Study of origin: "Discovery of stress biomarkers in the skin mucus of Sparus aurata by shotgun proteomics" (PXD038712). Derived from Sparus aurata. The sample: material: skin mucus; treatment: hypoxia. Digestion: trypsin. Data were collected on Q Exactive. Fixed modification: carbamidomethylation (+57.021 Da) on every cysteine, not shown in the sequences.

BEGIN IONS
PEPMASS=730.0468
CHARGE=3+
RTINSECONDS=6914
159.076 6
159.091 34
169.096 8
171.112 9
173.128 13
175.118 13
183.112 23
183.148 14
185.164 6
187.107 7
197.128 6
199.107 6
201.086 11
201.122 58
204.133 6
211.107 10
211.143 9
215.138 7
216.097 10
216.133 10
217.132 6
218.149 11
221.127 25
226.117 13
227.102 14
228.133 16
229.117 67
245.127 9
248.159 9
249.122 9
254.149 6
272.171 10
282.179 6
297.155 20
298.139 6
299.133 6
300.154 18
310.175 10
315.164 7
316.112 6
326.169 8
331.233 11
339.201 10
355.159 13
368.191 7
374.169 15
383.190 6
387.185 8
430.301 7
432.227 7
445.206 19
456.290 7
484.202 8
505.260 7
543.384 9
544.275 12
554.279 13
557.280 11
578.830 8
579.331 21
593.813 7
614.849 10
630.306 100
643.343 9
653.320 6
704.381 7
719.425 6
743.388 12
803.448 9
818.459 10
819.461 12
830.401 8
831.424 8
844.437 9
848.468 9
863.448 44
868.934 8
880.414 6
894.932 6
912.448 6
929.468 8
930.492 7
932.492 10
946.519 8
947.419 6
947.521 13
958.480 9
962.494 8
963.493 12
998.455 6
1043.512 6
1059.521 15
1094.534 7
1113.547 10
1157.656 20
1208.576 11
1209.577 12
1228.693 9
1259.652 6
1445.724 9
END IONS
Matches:
- LDAEVSKWDDSGNDIIVLAK | 0.90
Molecular formula: C96H154N24O34
Monoisotopic mass: 2187.1059 Da
Bond coverage: 8 of 19
Source protein: Catenin alpha-1 (ctnna1, A0A671TZE5)
Residues: 766-785
Measured neutral mass: 2187.119 Da
Order not shown by the fragments: L1-D2, E4-K7, D9-I15, A19-K20
What each peak is: 159.091 -> imm. W; 201.122 -> a2; 211.107 -> b2-H2O; 218.149 -> y2; 229.117 -> b2; 300.154 -> b3; 316.112 -> internal DAE; 331.233 -> y3; 387.185 -> internal AEVS; 430.301 -> y4; 543.384 -> y5; 743.388 -> b7; 912.448 -> b8-NH3; 929.468 -> b8; 1259.652 -> y12; 1445.724 -> y13